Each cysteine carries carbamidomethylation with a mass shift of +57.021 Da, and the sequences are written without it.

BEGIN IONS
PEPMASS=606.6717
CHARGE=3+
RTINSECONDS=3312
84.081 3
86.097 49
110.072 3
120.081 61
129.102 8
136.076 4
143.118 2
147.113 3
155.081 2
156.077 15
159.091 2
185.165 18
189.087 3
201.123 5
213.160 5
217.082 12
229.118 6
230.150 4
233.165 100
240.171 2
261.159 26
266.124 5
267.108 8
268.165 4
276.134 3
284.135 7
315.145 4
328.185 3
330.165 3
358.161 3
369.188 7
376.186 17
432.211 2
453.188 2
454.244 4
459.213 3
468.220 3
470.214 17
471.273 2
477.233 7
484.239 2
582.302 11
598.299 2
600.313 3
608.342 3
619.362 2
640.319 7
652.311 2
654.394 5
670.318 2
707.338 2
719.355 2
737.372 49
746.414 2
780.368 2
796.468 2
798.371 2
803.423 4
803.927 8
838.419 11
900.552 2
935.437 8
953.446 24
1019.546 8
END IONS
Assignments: no ion series assigned
Assignment: unassigned
Observed mass: 1816.993 Da

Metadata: Species: Synechocystis sp. PCC 6803 substr. GT-S. The digest was prepared with trypsin. Which instrument? Q Exactive HF.